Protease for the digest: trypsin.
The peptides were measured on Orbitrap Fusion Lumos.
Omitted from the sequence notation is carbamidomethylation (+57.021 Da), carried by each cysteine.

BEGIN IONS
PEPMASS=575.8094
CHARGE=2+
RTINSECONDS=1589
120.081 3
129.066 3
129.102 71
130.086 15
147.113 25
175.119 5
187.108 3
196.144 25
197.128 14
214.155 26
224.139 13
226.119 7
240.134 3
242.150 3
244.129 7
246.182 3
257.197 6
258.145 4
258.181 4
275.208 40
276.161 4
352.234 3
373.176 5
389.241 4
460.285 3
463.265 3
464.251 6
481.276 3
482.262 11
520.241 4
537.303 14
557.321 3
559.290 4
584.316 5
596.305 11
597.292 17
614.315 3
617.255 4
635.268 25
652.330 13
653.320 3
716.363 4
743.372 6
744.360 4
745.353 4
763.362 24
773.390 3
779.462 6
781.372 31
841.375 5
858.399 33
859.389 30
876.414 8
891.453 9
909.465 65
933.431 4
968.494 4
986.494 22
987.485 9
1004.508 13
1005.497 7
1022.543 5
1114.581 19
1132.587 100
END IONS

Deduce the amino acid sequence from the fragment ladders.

The uncharged mass of the precursor at m/z 575.8094 (2+) is 1149.604 Da.

y series (read from the C-terminus; start 19.018, water plus a proton):
y1 147.113: +128.095 = K
y2 275.208: +128.095 = K
y4 537.303: +262.095 = a gap (could be D + F, or M + M, in either order)
y5 652.330: +115.027 = D
y6 781.372: +129.042 = E
y7 909.465: +128.093 = K
y8 1022.543: +113.078 = L/I
Subtracting the last y ion from MH+: 128.07 = Q

The b series is read from the N-terminus and starts from a proton (1.007):
b2 242.150: +241.143 = a gap (could be L/I + Q, in either order)
b ion 614.315: +372.165 = tentatively W + W
b ion 876.414: +262.099 = a gap (could be D + F, or M + M, in either order)
b ion 1004.508: +128.094 = K
From the final b ion to the full peptide (MH+, water subtracted): 128.09 = K

What the steps support is QLKED{262.099}KK; they leave the rest open. Mass does not tell L from I, so L stands for either.

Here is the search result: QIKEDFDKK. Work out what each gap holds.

FD accounts for the 262.099 gap (calc. 262.095).
Total: 1149.603 Da calculated, 1149.604 Da from the precursor.

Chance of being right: 99%
Assignments: 129.102 y1-H2O, 909.465 y7, 275.208 y2, 858.399 b7-H2O, 781.372 y6, 859.389 b7-NH3, 214.155 a2, 147.113 y1, 763.362 y6-H2O, 986.494 b8-H2O, 597.292 b5-NH3, 130.086 y1-NH3, 537.303 y4, 224.139 b2-H2O, 1004.508 b8, 652.330 y5, 596.305 b5-H2O, 482.262 b4-NH3, 891.453 y7-H2O, 987.485 b8-NH3, 876.414 b7, 244.129 internal DK, 257.197 y2-H2O, 743.372 b6-H2O, 1022.543 y8, 744.360 b6-NH3, 258.145 internal KE, 258.181 y2-NH3, 520.241 internal KEDF, 352.234 b3-H2O, 481.276 b4-H2O, 242.150 b2, 240.134 internal KE-H2O, 120.081 immonium F, 614.315 b5